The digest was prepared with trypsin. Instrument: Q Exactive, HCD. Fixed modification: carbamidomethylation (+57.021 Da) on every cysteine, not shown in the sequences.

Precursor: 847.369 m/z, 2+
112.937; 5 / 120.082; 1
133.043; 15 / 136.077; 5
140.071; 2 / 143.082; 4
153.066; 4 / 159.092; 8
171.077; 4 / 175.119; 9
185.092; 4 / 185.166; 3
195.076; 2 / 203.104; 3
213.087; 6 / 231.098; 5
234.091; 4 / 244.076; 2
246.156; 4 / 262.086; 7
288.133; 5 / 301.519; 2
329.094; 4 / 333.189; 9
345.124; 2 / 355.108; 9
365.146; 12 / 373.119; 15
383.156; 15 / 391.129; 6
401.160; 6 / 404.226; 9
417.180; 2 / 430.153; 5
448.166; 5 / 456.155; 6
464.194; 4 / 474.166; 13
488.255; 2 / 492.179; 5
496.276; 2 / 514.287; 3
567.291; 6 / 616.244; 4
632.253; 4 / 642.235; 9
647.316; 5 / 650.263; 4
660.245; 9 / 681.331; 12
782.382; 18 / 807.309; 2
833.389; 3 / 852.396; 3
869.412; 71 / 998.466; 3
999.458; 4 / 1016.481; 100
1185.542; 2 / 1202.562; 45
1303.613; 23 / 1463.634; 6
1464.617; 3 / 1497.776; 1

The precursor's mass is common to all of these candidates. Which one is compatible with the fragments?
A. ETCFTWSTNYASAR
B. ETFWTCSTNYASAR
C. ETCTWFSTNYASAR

C, sequence ETCTWFSTNYASAR.

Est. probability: 0.99
Peaks accounted for: 120.08: imm. F | 133.04: imm. C(cam) | 136.08: imm. Y | 159.09: imm. W | 175.12: y1+ | 203.10: a2+ | 213.09: b2-H2O+ | 231.10: b2+ | 234.09: int. TC-CO | 244.08: int. TC-H2O | 246.16: y2+ | 262.09: int. TC | 288.13: int. TW | 333.19: y3+ | 373.12: b3-H2O+ | 391.13: b3+ | 404.23: y4+ | 430.15: int. CTW-H2O | 448.17: int. CTW | 474.17: b4-H2O+ | 492.18: b4+ | 567.29: y5+ | 660.25: b5-H2O+ | 681.33: y6+ | 782.38: y7+ | 807.31: b6-H2O+ | 869.41: y8+ | 998.47: y9-H2O+ | 999.46: y9-NH3+ | 1016.48: y9+ | 1185.54: y10-NH3+ | 1202.56: y10+ | 1303.61: y11+ | 1463.63: y12+